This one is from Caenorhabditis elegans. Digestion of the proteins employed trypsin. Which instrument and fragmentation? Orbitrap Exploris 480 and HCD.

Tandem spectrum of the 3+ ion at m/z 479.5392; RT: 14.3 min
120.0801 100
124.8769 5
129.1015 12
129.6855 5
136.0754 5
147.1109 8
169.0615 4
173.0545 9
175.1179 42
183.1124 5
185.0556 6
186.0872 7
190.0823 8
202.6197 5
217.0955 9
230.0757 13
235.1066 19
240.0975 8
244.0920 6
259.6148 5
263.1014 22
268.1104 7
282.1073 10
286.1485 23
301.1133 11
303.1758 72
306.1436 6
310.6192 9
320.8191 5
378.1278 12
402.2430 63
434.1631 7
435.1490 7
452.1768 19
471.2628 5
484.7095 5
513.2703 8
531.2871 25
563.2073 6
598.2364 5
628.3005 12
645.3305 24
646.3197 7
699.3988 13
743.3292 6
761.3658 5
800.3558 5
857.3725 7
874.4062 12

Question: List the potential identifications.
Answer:
  FDDGQGGDNEVQR 0.99

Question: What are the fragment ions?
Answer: 175.1179 = y1+, 303.1758 = y2+, 402.2430 = y3+, 531.2871 = y4+, 645.3305 = y5+, 263.1014 = b2+, 378.1278 = b3+, 435.1490 = b4+, 563.2073 = b5+, 286.1485 = y2-NH3+, 513.2703 = y4-H2O+, 628.3005 = y5-NH3+, 743.3292 = y6-NH3+, 800.3558 = y7-NH3+, 857.3725 = y8-NH3+, 235.1066 = a2+, 173.0545 = int(DG), 186.0872 = int(GQ), 230.0757 = int(DN), 244.0920 = int(NE), 301.1133 = int(DGQ), 120.0801 = immonium F